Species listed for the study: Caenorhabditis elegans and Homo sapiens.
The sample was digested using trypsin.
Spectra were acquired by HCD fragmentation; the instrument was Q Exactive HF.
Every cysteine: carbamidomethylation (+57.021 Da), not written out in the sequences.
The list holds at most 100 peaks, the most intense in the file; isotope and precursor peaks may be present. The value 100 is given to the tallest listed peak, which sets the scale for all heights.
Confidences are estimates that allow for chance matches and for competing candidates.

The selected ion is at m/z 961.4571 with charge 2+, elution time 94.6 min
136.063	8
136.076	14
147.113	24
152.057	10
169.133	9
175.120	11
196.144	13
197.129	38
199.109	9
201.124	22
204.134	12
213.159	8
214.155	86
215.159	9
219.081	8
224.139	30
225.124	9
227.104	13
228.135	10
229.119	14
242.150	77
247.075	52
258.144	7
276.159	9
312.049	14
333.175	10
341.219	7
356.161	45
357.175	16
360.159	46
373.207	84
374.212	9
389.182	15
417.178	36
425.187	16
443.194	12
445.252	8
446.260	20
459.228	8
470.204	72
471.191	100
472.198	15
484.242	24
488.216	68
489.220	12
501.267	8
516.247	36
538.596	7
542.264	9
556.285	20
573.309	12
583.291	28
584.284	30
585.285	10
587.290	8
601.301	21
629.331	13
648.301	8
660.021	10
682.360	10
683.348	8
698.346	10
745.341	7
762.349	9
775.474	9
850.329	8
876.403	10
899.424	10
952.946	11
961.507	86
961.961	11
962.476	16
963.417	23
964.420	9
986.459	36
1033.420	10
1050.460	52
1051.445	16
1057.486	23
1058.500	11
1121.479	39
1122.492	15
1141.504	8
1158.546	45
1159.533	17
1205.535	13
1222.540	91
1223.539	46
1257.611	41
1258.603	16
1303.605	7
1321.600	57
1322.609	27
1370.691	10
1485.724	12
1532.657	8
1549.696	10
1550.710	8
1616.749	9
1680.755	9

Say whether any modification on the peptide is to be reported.
Yes, it is modified: oxidation on M13.

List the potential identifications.
QLMDIVTASSNNM[Oxidation]QPEK
Confidence in the match: 0.99

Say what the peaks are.
471.191 b4-NH3
1222.540 y11
214.155 a2
373.207 y3
242.150 b2
470.204 b4-H2O
488.216 b4
1321.600 y12
1050.460 y9
247.075 int(MD)
360.159 int(LMD)
1223.539 y11 isotope
1158.546 y11-CH4SO
356.161 b3-NH3
1257.611 y12-CH4SO
1121.479 y10
986.459 y9-CH4SO
584.284 b5-NH3
224.139 b2-H2O
583.291 b5-H2O
1322.609 y12 isotope
147.113 y1
484.242 y4-NH3
1057.486 y10-CH4SO
963.417 y8
201.124 int(VT)
601.301 b5
1258.603 y12-CH4SO isotope
472.198 b4-NH3 isotope
1122.492 y10 isotope
229.119 int(DI)
227.104 int(PE)
1485.724 y14-CH4SO
573.309 a5
489.220 b4 isotope
952.946 p-NH3 2+
876.403 y7
682.360 b6-H2O
1370.691 y13-CH4SO
1033.420 y9-NH3
698.346 y6-CH4SO
899.424 y8-CH4SO
585.285 b5-NH3 isotope
1549.696 b14
374.212 y3 isotope
276.159 y2
1616.749 y15-CH4SO
225.124 b2-NH3
199.109 int(PE-CO)
1680.755 y15
762.349 y6
964.420 y8 isotope
215.159 a2 isotope
1550.710 b14 isotope
459.228 int(MDIV)
501.267 y4
213.159 int(IV)
219.081 int(MD-CO)
683.348 b6-NH3
648.301 y5
1532.657 b14-NH3
258.144 y2-H2O
1303.605 y12-H2O

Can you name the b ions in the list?
b2, b4, b5 and b14.

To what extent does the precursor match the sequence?
By calculation the m/z is 961.4533, which means an error of +3.9 ppm.

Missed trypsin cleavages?
None.

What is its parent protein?
Eukaryotic translation initiation factor 3 subunit F (eif-3.F, Q18967, Caenorhabditis elegans), residues 243 to 259.